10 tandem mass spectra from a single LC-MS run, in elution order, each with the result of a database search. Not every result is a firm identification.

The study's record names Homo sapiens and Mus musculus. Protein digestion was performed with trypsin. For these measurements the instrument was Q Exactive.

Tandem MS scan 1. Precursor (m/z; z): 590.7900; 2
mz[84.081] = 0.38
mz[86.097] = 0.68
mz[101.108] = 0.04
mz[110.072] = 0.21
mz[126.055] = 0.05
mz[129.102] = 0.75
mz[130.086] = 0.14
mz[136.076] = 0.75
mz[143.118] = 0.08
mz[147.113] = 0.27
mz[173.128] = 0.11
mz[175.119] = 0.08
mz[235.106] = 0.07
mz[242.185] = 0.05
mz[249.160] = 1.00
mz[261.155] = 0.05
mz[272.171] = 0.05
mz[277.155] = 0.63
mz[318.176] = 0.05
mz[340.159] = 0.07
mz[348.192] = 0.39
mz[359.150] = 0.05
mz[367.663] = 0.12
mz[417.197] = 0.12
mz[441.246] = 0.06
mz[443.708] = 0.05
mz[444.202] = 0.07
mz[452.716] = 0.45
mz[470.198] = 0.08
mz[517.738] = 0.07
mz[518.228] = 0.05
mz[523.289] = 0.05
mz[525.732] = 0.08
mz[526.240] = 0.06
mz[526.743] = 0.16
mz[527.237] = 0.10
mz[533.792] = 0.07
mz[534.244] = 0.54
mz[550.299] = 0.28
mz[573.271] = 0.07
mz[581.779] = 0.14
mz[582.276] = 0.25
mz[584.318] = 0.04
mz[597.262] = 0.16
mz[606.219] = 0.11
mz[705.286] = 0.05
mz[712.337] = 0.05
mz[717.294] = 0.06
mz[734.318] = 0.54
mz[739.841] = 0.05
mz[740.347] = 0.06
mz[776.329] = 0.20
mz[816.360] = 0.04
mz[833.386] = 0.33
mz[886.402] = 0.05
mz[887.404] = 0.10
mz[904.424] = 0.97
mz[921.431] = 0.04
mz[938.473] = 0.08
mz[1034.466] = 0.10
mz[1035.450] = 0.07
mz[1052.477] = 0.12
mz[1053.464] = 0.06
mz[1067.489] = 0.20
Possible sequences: {"LYAVHQEGNK with a sodium ion in place of a proton (+21.982 Da) (unlocalised)": "90%"}
Marked peaks:
  84.08 imm(K-NH3)
  86.10 imm(L/I)
  101.11 imm(K)
  110.07 imm(H)
  129.10 y1-H2O
  130.09 y1-NH3
  136.08 imm(Y)
  147.11 y1
  235.11 int(YA)
  249.16 a2
  261.16 y2
  277.16 b2
  318.18 y3
  348.19 b3
  359.15 y6-NH3^2
  367.66 y6^2
  417.20 y7^2
  443.71 y8-H2O^2
  444.20 y8-NH3^2
  452.72 y8^2
  517.74 b9^2
  525.73 y9-NH3^2
  534.24 y9^2
  581.78 parent-H2O^2
  582.28 parent-NH3^2
  584.32 b5
  597.26 y5
  717.29 y6-NH3
  734.32 y6
  816.36 y7-NH3
  833.39 y7
  887.40 y8-NH3
  904.42 y8
  1034.47 b9
  1067.49 y9

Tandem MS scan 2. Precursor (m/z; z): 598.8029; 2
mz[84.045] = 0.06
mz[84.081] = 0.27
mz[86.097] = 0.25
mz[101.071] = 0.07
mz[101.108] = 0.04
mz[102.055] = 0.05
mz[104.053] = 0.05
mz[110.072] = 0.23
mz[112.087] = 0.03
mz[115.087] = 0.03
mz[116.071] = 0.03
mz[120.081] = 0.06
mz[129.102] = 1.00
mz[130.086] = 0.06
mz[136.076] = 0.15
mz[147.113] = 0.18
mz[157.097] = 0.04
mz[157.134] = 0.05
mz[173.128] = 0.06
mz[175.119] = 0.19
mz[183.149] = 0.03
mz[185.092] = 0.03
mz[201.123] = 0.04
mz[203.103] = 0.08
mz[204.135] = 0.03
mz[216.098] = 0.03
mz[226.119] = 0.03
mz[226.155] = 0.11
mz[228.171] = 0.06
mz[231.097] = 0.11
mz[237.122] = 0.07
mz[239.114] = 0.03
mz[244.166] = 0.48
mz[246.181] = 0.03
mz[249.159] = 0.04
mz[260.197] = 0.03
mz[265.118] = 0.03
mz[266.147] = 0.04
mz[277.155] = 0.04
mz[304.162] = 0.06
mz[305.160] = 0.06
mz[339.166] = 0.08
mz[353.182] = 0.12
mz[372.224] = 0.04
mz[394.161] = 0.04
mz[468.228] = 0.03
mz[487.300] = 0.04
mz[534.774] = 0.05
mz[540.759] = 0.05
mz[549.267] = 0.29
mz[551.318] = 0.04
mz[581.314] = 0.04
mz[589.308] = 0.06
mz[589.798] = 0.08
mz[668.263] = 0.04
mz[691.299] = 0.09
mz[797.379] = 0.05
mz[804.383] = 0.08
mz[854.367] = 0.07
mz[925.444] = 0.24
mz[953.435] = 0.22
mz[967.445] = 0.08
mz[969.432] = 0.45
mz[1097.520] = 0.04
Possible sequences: {"VKGDMDVSVPK + a sodium ion in place of a proton (+21.982 Da) (site open)": "90%"}
Marked peaks:
  84.08 imm(K-NH3)
  101.11 imm(K)
  104.05 imm(M)
  129.10 y1-H2O
  130.09 y1-NH3
  147.11 y1
  226.16 y2-H2O
  228.17 b2
  244.17 y2
  540.76 y10-NH3^2
  549.27 y10^2
  589.80 parent-H2O^2
  668.26 b6
  797.38 y7
  854.37 b8
  925.44 a9
  953.44 b9
  969.43 y9
  1097.52 y10

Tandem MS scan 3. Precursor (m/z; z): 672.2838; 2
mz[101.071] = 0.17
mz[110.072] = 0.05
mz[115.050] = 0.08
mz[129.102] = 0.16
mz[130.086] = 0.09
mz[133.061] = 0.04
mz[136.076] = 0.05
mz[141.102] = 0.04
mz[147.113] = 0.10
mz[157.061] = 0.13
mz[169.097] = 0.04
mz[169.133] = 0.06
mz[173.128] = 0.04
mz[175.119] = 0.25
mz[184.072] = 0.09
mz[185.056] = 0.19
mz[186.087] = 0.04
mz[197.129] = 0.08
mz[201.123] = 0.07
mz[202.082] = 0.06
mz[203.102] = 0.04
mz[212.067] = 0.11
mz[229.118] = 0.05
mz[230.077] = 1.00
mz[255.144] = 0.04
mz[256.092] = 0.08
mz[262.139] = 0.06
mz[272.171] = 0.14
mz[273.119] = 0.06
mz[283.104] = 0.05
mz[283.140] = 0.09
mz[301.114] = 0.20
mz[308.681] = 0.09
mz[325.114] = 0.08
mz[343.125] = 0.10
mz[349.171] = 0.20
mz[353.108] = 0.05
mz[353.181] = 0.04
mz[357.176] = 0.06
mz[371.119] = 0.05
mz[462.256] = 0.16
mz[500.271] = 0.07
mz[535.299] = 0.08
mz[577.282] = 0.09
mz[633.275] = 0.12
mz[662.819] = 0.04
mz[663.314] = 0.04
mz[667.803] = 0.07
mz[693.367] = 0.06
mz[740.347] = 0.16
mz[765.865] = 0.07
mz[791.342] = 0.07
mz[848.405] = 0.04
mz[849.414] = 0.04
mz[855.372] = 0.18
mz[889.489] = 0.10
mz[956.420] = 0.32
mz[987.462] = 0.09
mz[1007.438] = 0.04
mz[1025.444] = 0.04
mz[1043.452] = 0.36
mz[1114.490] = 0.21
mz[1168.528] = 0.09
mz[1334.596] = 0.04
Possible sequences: {"NN[Deamidated]ASTDYDLSDK": "65%", "N[Deamidated]NASTDYDLSDK": "30%"}
The doubt is over which residue is modified.
Marked peaks, assuming the first:
  129.10 y1-H2O
  130.09 y1-NH3
  136.08 imm(Y)
  147.11 y1
  173.13 int(LS-CO)
  201.12 int(LS)
  202.08 a2
  212.07 b2-H2O
  229.12 int(DL)
  230.08 b2
  262.14 y2
  273.12 a3
  283.10 b3-H2O
  301.11 b3
  349.17 y3
  371.12 b4-NH3
  462.26 y4
  577.28 y5
  740.35 y6
  855.37 y7
  956.42 y8
  1025.44 y9-H2O
  1043.45 y9
  1114.49 y10

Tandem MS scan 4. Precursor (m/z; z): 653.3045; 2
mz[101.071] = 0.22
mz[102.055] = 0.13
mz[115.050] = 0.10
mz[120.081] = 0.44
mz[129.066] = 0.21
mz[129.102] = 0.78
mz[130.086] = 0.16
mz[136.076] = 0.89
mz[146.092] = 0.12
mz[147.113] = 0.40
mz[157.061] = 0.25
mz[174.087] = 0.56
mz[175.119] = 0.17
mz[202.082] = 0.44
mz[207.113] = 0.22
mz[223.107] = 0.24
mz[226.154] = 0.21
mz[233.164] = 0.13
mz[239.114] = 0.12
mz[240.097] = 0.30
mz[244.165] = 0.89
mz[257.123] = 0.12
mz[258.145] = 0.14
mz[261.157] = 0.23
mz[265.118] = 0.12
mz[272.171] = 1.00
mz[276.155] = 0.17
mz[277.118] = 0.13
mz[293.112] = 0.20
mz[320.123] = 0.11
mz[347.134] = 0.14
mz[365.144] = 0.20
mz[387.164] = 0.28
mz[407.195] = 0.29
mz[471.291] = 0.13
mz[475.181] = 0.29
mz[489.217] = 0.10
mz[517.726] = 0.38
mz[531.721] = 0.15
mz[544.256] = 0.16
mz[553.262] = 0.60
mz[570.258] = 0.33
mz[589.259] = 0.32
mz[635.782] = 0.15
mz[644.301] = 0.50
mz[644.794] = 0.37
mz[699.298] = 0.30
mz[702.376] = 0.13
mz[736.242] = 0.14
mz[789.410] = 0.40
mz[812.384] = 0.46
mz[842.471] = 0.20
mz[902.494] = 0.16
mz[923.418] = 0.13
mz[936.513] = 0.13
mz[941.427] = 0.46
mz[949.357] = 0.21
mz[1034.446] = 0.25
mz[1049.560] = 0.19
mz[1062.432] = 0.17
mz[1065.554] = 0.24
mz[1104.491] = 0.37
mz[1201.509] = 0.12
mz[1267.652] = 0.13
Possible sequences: {"AEGPEVDVNLPK with a calcium ion in place of two protons (+37.947 Da); the site is not settled": "90%"}
Marked peaks:
  102.06 imm(E)
  129.10 y1-H2O
  130.09 y1-NH3
  147.11 y1
  226.15 y2-H2O
  240.10 b3-H2O
  244.17 y2
  471.29 y4
  544.26 y10-H2O^2
  553.26 y10^2
  644.30 parent-H2O^2
  644.79 parent-NH3^2
  736.24 b7
  949.36 b9
  1034.45 a10
  1062.43 b10

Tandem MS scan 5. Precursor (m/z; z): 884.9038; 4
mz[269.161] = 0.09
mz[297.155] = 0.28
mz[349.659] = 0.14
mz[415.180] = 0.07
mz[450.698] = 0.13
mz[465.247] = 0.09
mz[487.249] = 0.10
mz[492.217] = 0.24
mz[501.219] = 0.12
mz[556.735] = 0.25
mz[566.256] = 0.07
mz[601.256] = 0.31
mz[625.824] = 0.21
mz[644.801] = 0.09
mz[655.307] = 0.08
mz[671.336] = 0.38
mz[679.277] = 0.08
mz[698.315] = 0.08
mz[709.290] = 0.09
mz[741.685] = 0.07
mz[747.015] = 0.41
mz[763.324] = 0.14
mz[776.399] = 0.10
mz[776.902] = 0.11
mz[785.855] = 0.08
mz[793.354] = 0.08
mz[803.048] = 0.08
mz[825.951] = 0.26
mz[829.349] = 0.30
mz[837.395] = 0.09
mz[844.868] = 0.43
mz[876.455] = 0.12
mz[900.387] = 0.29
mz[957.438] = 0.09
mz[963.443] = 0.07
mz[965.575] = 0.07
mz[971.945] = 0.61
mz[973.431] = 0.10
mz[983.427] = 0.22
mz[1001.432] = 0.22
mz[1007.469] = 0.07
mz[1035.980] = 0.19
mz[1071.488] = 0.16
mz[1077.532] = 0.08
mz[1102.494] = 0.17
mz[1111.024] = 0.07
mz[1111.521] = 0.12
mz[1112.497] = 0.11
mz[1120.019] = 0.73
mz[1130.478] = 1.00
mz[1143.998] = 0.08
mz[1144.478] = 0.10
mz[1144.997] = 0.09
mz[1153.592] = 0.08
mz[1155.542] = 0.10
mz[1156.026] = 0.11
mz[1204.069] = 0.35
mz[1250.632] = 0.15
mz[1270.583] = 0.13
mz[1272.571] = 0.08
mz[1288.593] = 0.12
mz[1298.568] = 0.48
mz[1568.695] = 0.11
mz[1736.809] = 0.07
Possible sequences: unidentified

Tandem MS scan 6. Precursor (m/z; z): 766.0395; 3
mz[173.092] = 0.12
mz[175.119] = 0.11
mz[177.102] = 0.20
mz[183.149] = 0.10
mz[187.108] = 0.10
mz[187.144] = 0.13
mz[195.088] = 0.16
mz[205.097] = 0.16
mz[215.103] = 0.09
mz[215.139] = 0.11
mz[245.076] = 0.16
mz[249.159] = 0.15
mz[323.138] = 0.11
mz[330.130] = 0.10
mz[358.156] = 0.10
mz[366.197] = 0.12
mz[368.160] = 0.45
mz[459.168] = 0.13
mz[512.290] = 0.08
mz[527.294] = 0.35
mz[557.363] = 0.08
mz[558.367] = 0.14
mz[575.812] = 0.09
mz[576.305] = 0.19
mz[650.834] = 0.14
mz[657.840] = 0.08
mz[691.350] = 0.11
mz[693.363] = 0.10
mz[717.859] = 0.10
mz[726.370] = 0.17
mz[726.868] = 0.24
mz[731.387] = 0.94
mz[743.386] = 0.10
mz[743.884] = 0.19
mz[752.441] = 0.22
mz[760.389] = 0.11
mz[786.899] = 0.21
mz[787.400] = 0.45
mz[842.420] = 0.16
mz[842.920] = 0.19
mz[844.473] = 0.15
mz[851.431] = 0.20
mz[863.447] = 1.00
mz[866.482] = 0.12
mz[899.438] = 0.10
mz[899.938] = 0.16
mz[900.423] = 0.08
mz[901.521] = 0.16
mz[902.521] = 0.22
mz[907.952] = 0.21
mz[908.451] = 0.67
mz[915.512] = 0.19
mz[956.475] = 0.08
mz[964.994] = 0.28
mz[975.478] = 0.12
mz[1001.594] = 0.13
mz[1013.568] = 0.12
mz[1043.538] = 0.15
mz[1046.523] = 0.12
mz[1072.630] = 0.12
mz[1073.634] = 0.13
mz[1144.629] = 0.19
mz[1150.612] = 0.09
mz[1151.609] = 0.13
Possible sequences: unidentified

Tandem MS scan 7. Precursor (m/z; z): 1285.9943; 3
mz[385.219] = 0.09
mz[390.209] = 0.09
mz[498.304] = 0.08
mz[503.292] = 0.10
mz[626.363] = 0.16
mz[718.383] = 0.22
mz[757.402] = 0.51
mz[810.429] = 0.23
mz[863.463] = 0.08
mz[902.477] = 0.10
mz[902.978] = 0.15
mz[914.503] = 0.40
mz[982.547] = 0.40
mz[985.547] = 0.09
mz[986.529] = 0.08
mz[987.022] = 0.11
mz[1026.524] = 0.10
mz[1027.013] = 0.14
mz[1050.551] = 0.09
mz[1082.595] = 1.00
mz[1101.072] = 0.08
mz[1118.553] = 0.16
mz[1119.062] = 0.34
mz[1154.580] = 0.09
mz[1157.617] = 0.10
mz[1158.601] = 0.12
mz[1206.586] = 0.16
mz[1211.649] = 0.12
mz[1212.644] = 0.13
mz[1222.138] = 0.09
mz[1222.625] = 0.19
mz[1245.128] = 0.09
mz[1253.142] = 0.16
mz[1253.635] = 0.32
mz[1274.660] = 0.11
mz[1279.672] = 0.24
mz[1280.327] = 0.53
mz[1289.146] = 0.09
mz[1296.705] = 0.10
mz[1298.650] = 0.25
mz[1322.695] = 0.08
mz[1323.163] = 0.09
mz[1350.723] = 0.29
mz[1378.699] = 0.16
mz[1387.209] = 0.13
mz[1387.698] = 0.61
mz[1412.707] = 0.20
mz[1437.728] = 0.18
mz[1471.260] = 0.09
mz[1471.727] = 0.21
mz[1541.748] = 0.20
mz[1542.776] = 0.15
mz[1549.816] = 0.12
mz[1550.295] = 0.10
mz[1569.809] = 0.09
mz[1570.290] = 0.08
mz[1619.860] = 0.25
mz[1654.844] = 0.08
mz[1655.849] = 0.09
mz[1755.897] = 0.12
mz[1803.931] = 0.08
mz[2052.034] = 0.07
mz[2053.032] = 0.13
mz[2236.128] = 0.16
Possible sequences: {"RVEIQMPKPAEAPTAPSPAQTLENSEPAPVSQLQSR via the M+1 peak": "90%"}
Backbone bonds with an ion: 22 of 35 | Stretches of unproven order: R1-E3, P7-K8, P9-E11, P13-A15, P16-S17, P18-A19, P29-V30, S31-Q32, Q34-R36
Marked peaks:
  385.22 b3
  390.21 y3
  498.30 b4
  503.29 y4
  626.36 b5
  718.38 y6
  757.40 b6
  810.43 b15^2
  902.48 b17^2
  902.98 b17^2+i
  914.50 y8
  982.55 b8
  985.55 y9
  986.53 b19^2
  987.02 b19^2+i
  1026.52 y19^2
  1050.55 b20^2
  1082.60 y10
  1101.07 b21^2
  1118.55 y21^2
  1119.06 y21^2+i
  1157.62 b22^2
  1211.65 y11
  1212.64 y11+i
  1222.14 b23^2
  1253.14 y24^2
  1253.64 y24^2+i
  1279.67 b11
  1298.65 y12
  1322.70 b25^2
  1350.72 b12
  1378.70 b26-NH3^2
  1387.21 b26^2
  1387.70 b26^2+i
  1412.71 y13
  1471.26 b28^2
  1541.75 y14
  1549.82 y30^2
  1619.86 b15
  1654.84 y15
  1655.85 y15+i
  1755.90 y16
  1803.93 b17
  2052.03 y19
  2053.03 y19+i
  2236.13 y21

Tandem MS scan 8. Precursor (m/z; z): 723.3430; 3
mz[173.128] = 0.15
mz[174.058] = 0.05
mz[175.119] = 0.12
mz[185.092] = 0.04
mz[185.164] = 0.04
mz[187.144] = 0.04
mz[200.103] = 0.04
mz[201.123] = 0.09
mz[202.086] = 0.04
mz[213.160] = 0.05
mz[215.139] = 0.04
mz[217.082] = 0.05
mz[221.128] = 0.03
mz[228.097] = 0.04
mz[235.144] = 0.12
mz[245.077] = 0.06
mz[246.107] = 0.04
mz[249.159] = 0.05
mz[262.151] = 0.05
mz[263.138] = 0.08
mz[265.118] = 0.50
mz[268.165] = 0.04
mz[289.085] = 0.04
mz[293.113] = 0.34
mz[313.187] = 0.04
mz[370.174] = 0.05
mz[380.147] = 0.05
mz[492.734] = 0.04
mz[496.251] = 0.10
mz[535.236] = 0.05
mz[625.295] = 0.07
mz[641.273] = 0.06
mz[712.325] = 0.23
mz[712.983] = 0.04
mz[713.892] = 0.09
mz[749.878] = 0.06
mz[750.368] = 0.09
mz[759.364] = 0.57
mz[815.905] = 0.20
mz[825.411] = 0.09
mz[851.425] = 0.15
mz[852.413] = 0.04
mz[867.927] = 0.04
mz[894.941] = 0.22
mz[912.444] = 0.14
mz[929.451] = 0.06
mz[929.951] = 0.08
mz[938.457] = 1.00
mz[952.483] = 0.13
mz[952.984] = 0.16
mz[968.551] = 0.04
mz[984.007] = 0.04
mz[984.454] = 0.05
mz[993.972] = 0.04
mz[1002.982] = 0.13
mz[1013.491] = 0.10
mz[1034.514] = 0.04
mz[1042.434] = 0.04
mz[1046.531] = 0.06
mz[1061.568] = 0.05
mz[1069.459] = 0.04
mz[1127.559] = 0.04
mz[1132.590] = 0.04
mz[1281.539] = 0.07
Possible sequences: unknown

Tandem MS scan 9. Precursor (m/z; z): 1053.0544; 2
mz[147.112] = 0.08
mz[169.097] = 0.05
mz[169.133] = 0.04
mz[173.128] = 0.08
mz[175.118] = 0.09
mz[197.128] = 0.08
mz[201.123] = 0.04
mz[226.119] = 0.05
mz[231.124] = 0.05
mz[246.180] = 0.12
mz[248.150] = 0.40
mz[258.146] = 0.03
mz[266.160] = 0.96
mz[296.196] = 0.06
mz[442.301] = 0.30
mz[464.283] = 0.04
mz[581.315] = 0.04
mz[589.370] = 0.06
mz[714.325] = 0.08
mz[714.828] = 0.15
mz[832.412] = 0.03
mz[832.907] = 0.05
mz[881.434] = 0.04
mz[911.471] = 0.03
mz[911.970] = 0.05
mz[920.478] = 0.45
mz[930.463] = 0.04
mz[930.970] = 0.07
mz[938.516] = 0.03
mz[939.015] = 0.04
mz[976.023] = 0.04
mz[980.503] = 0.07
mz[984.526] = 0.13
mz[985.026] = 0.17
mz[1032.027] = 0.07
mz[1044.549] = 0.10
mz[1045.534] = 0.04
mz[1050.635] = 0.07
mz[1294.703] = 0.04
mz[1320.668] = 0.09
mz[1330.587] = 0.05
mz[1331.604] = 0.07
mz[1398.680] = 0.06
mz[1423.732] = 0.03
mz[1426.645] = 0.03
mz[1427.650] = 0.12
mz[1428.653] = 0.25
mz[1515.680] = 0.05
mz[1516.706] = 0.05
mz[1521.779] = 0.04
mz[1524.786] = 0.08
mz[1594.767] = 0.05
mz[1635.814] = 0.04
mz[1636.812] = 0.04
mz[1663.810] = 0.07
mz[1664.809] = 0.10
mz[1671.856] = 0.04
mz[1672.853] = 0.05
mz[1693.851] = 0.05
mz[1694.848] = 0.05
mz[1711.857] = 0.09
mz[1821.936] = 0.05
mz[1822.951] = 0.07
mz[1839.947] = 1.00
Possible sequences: {"HKPAFTEEDVLNIFPVVK with a sodium ion in place of a proton (+21.982 Da) (unlocalised)": "90%"}
Marked peaks:
  147.11 y1
  169.10 int(PA)
  169.13 int(PV-CO)
  197.13 int(PV)
  246.18 y2
  248.15 b2-H2O
  266.16 b2
  296.20 int(PVV)
  442.30 y4
  581.32 b5
  589.37 y5
  832.41 b14^2
  832.91 b14^2+i
  911.47 y16-H2O^2
  911.97 y16-NH3^2
  920.48 y16^2
  930.46 b16^2
  930.97 b16^2+i
  984.53 y17^2
  985.03 y17^2+i
  1044.55 parent-NH3^2
  1294.70 y11
  1423.73 y12
  1524.79 y13
  1635.81 a14
  1636.81 a14+i
  1663.81 b14
  1664.81 b14+i
  1671.86 y14
  1672.85 y14+i
  1821.94 y16-H2O
  1822.95 y16-H2O+i
  1839.95 y16

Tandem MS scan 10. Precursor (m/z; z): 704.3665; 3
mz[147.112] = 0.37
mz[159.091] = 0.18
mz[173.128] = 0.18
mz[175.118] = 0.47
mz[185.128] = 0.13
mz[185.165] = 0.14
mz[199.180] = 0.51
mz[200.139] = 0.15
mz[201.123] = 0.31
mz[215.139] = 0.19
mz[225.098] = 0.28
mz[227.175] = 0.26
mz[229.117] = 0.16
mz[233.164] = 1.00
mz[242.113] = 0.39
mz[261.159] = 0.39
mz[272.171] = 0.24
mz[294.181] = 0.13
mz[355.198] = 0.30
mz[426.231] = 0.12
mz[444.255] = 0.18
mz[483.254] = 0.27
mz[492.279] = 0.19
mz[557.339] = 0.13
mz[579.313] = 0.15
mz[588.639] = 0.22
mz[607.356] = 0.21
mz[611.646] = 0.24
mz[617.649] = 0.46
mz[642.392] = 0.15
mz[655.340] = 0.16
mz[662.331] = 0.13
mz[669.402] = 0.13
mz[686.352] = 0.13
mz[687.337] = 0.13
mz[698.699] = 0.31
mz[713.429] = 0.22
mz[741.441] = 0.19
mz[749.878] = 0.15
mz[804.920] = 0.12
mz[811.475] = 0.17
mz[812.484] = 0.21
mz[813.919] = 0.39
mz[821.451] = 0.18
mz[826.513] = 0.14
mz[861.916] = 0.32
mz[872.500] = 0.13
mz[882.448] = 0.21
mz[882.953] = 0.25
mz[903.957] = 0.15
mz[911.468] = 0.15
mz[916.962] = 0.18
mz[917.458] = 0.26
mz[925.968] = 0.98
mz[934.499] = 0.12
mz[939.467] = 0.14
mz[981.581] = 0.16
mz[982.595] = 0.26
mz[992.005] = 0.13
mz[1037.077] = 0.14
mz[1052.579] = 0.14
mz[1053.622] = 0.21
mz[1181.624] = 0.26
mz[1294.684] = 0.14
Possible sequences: {"FLSHSLVELLNQISPTFK + a calcium ion in place of two protons (+37.947 Da) (site open)": "40%"}
Marked peaks:
  147.11 y1
  233.16 a2
  261.16 b2
  294.18 y2
  426.23 int(QISP)
  492.28 y4
  579.31 y5
  588.64 y15^3
  617.65 y16^3
  655.34 y17^3
  804.92 y14-H2O^2
  813.92 y14^2
  882.45 y15^2
  882.95 y15^2+i
  916.96 y16-H2O^2
  917.46 y16-H2O^2+i
  925.97 y16^2
  934.50 y8